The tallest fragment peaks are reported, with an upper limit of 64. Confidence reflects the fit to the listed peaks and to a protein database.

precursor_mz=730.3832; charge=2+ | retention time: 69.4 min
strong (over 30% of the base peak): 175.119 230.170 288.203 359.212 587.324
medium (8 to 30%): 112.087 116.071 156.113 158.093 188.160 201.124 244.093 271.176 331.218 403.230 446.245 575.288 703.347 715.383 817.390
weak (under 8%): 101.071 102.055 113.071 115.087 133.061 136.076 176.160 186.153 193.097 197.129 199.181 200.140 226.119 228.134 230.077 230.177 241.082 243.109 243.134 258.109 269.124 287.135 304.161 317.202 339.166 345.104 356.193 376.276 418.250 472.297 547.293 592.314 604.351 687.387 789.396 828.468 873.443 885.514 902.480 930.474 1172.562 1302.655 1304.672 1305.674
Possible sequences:
1. [TMT6plex]-EIDQLNDDIR	high, 99%
Chemical formula: C58[13C]4H103N16[15N]O23
Precursor error: +0.1 ppm
Share of listed intensity explained: 64%
Bond coverage: 8 of 9
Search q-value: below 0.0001
Labelled peaks:
- imm. Q, 101.07
- imm. E, 102.06
- imm. R-NH3, 112.09
- y1-NH3+, 158.09
- y1+, 175.12
- LN-CO internal, 200.14
- LN internal, 228.13
- ND internal, 230.08
- cleaved tag, 230.17
- DQ internal, 244.09
- y2-NH3+, 271.18
- y2+, 288.20
- a1+, 331.22
- NDD internal, 345.10
- QLN internal, 356.19
- b1+, 359.21
- y3+, 403.23
- b2+, 472.30
- b3+, 587.32
- a4+, 687.39
- b4+, 715.38
- b5+, 828.47
- y7+, 873.44
- b8+, 1172.56

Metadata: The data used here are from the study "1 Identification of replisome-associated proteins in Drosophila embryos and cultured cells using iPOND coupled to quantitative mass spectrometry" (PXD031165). Source species: Drosophila melanogaster. Sample conditions: material: whole embryos; time: 3-5 h after egg laying (post-MZT); extract: iPOND streptavidin pull-down of EdU-labelled nascent chromatin; multiplexed conditions: EdU pulse and thymidine chase replicates. Digestion was done with trypsin. Precursor fragmentation: HCD.